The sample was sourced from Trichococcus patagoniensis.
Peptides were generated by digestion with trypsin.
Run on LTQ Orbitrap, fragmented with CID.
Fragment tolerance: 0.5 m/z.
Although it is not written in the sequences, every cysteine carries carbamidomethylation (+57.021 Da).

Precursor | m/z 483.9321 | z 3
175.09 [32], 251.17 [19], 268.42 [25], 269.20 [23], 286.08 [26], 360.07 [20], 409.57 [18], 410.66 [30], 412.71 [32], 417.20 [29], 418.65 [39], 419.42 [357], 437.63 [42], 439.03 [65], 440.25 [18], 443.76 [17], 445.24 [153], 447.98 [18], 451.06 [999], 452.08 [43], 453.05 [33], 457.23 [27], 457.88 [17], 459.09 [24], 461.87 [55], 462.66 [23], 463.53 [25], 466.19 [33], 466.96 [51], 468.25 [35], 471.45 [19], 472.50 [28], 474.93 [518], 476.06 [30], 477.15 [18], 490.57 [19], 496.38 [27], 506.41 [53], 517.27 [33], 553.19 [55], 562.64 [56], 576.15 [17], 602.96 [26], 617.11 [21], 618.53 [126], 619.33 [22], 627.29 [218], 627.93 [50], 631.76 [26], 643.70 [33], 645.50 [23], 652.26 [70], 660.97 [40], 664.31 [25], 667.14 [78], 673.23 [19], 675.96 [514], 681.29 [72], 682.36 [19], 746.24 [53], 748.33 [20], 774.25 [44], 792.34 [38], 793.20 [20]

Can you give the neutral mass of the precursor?
Subtract 1.00728 from the m/z and multiply the result by 3: 1448.774 Da.

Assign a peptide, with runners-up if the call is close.
VPELHKNNTGAAAK (99%)

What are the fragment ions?
451.06 [y13^3], 675.96 [y13^2], 627.29 [y12^2], 445.24 [y13-H2O^3 or y13-NH3^3], 618.53 [y12-H2O^2], 506.41 [y10^2], 746.24 [y8], 417.20 [y5]

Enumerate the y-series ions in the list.
y5, y8, y10, y12 and y13.

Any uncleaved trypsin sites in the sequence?
1 altogether: after K6.

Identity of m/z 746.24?
What appears at m/z 746.24 is y8, namely the last 8 residues (NNTGAAAK), charge 1+.

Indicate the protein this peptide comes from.
Glycine zipper family protein (C8U37_10576, A0A2T5IMX6), residues 19 to 32.